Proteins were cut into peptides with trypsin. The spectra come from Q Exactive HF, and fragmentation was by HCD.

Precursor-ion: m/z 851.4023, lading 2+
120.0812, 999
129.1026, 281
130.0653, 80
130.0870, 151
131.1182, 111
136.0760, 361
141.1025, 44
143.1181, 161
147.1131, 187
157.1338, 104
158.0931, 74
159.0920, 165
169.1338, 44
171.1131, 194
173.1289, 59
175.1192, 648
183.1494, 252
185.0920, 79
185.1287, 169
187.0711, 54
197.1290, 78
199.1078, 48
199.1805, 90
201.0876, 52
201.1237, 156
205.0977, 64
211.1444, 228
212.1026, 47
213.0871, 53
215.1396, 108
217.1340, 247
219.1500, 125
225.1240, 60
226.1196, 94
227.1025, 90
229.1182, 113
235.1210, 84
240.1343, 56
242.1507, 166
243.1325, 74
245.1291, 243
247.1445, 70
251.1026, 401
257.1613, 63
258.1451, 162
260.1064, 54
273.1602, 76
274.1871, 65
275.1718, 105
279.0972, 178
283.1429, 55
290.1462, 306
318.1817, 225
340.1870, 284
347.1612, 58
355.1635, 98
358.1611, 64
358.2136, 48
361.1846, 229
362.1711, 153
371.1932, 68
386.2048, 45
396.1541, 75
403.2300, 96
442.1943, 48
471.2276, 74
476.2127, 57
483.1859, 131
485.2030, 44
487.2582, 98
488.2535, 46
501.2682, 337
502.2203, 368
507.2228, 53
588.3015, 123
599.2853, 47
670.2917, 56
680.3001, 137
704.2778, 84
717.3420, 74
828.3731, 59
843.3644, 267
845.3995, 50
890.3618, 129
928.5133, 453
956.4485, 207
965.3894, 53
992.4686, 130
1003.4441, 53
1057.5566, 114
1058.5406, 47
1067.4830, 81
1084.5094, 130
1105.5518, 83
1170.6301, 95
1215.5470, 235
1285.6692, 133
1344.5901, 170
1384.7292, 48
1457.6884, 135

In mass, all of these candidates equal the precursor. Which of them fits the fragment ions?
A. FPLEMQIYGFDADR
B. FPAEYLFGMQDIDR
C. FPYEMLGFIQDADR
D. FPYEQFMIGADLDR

The answer is A. Matches (b and y ions) = 14 for A, 5 for B, 7 for C and 5 for D.

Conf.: 99%
Fragment matches: immonium F 120.0812 | immonium Y 136.0760 | y1-NH3 158.0931 | y1 175.1192 | a2 217.1340 | b2 245.1291 | y2 290.1462 | int. PLE 340.1870 | b3 358.2136 | y3 361.1846 | int. PLEM 471.2276 | y4 476.2127 | int. YGFD 483.1859 | b4 487.2582 | int. PLEMQ 599.2853 | y6 680.3001 | y7 843.3644 | y8 956.4485 | y9-NH3 1067.4830 | y9 1084.5094 | y10 1215.5470 | y11 1344.5901 | y12 1457.6884